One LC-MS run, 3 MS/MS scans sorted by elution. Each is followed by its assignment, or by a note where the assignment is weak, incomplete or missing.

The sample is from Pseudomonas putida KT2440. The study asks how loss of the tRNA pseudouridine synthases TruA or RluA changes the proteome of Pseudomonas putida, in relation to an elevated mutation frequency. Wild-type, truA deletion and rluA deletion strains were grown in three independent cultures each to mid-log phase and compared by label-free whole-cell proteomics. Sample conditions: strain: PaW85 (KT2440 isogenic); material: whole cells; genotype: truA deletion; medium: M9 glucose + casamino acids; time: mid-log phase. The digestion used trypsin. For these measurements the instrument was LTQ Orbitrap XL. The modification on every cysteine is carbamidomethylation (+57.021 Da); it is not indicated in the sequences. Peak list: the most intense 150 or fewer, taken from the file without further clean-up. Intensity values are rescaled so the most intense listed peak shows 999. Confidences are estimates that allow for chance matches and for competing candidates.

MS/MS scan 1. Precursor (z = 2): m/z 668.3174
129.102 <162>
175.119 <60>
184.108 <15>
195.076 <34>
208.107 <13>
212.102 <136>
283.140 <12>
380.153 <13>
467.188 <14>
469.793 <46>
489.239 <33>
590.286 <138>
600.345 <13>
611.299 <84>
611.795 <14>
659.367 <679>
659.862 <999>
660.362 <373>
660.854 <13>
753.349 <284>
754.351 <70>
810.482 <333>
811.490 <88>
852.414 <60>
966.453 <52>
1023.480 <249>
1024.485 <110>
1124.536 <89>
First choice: NPTGNVYTANER 0.99
Fragment assignments:
* 175.119 = y1
* 489.239 = y4
* 590.286 = y5
* 753.349 = y6
* 852.414 = y7
* 966.453 = y8
* 1023.480 = y9
* 1124.536 = y10
* 611.299 = y11++
* 212.102 = b2
* 195.076 = b2-NH3
* 467.188 = b5-NH3
* 184.108 = a2
* 611.795 = y11++ isotope
* 754.351 = y6 isotope
* 1024.485 = y9 isotope

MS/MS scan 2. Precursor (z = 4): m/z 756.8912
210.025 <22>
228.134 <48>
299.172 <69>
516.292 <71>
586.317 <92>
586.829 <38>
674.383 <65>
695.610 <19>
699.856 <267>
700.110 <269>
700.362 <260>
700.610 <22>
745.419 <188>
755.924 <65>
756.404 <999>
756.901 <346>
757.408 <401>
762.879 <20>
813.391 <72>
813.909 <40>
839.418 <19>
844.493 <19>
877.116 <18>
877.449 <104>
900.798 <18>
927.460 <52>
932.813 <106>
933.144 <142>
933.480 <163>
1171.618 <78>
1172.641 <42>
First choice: VGAPAIELHTGRYADAETPTEVAEELKR isolated at M+1 0.60
Fragment assignments:
* 674.383 = y5
* 745.419 = y6
* 844.493 = y7
* 1171.618 = y10
* 586.317 = y10++
* 932.813 = y25+++
* 699.856 = y25++++
* 228.134 = b3
* 700.110 = y25++++ isotope
* 700.362 = y25++++ 2nd isotope
* 700.610 = y25++++ 3rd isotope
* 933.144 = y25+++ isotope
* 933.480 = y25+++ 2nd isotope

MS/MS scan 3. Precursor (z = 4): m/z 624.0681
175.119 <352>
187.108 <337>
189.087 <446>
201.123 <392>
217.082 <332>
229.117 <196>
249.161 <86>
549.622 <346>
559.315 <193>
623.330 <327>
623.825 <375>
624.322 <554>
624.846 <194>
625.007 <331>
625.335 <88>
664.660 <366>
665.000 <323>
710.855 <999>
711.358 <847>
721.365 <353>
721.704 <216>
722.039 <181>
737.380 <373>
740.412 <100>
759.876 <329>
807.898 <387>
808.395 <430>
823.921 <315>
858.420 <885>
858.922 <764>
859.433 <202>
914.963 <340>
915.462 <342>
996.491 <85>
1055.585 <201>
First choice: DTLGLYLTGHPIDEYETEIRR isolated at M+2 0.90
Fragment assignments:
* 175.119 = y1
* 710.855 = y11++
* 807.898 = y13++
* 858.420 = y14++
* 914.963 = y15++
* 996.491 = y16++
* 664.660 = y16+++
* 721.365 = y18+++
* 217.082 = b2
* 189.087 = a2
* 201.123 = int(ID-CO)
* 229.117 = int(ID)
* 665.000 = y16+++ isotope
* 711.358 = y11++ isotope
* 721.704 = y18+++ isotope
* 722.039 = y18+++ 2nd isotope
* 808.395 = y13++ isotope
* 858.922 = y14++ isotope
* 915.462 = y15++ isotope